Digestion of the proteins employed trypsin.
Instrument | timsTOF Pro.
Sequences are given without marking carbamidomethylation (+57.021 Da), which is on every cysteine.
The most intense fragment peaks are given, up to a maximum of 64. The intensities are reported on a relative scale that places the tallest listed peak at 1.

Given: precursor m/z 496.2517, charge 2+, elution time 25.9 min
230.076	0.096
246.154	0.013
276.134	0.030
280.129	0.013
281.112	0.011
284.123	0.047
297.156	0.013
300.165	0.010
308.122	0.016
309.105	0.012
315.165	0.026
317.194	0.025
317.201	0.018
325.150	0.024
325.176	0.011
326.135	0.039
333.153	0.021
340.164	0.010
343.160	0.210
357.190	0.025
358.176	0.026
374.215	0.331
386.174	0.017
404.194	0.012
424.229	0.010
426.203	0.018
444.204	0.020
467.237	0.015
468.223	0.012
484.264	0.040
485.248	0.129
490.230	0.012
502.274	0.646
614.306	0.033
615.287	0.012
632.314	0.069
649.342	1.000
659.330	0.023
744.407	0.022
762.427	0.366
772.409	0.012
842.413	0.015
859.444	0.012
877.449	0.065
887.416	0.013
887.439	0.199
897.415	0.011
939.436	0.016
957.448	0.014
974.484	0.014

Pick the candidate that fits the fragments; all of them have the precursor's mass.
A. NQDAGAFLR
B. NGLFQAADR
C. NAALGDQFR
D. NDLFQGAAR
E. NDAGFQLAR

(D)

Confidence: near certain, 99%
Fragment annotation: 230.076 b2 | 246.154 y2 | 276.134 internal-FQ | 300.165 y3-NH3 | 315.165 a3 | 317.194 y3 | 325.150 b3-H2O | 325.176 y6++ | 326.135 b3-NH3 | 343.160 b3 | 357.190 y4-NH3 | 374.215 y4 | 404.194 internal-FQGA | 485.248 y5-NH3 | 490.230 b4 | 502.274 y5 | 632.314 y6-NH3 | 649.342 y6 | 762.427 y7 | 859.444 y8-H2O | 877.449 y8